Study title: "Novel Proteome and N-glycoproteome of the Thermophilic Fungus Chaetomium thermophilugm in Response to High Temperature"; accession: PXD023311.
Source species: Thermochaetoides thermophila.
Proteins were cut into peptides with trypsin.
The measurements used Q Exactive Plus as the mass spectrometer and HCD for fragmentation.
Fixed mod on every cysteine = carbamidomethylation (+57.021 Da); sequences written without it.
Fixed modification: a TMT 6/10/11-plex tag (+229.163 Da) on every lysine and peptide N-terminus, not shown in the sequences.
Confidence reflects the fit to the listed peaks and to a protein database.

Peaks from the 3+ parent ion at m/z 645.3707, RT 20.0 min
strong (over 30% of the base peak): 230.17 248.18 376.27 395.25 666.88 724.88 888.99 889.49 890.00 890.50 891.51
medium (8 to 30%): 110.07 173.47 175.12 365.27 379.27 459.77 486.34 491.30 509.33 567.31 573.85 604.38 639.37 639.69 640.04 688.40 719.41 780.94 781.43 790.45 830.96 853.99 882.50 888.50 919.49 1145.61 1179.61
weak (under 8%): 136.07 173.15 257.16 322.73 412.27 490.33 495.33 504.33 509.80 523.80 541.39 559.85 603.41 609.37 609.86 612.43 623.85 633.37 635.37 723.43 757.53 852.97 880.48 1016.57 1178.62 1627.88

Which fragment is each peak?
{"175.12": "y1", "230.17": "whole tag", "257.16": "y2-NH3", "395.25": "b3++", "459.77": "b4++", "486.34": "y4", "523.80": "b5++", "567.31": "b6++", "623.85": "b7++", "639.37": "parent-H2O+++", "639.69": "parent-NH3+++", "688.40": "y6", "724.88": "b9++", "781.43": "b10++", "830.96": "b11++", "880.48": "b12++", "1016.57": "y9", "1145.61": "y10"}

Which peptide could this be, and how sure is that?
KSDEQSLSDLVVR
Certainty: secure
Likely co-fragmented peptide: GKIPYEADLDK, 3+, precursor 646.05. Ions: y1 376.27, y2 491.30, y3 604.38, y4 719.41, b3 757.53, y5 790.45, y6 919.49, y8 1179.61